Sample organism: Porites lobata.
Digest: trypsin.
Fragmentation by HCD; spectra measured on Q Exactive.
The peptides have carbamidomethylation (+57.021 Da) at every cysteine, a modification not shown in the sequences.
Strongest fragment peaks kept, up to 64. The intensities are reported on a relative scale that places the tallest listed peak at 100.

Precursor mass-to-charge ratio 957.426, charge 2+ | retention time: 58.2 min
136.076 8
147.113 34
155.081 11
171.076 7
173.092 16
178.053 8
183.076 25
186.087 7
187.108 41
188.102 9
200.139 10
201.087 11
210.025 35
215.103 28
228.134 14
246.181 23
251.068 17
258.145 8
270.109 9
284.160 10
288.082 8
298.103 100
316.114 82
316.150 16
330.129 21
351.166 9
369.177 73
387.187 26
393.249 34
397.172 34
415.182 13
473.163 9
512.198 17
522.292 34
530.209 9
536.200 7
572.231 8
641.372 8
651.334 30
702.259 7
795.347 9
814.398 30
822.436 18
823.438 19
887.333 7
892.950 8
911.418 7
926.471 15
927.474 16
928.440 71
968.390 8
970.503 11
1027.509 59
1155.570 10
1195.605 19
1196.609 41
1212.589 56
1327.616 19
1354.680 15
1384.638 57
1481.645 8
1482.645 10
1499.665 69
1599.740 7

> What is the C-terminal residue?
The residue is lysine (K).

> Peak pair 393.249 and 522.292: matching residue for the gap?
A gap of 129.043 fits glutamate (E), residue mass 129.043.

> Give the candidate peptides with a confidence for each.
EADVDGDGQVNYEEFVK
Match confidence: 0.99
Also possible: none close

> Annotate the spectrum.
m/z 298.103: b3-H2O
m/z 316.114: b3
m/z 928.440: y7
m/z 1499.665: y13
m/z 1027.509: y8
m/z 1384.638: y12
m/z 1212.589: y10
m/z 187.108: internal DV-CO
m/z 393.249: y3
m/z 147.113: y1
m/z 397.172: b4-H2O
m/z 522.292: y4
m/z 651.334: y5
m/z 814.398: y6
m/z 215.103: internal DV
m/z 387.187: a4
m/z 183.076: b2-H2O
m/z 246.181: y2
m/z 330.129: internal DVD
m/z 1327.616: y11
m/z 512.198: b5-H2O
m/z 173.092: a2
m/z 228.134: internal QV
m/z 415.182: b4
m/z 201.087: b2
m/z 1155.570: y9
m/z 200.139: internal QV-CO
m/z 1482.645: y13-NH3
m/z 530.209: b5
m/z 136.076: imm. Y
m/z 968.390: b10-H2O
m/z 1481.645: y13-H2O
m/z 288.082: internal DGD
m/z 887.333: b9
m/z 702.259: b7
m/z 911.418: y7-NH3
m/z 536.200: internal NYEE
m/z 186.087: internal GQ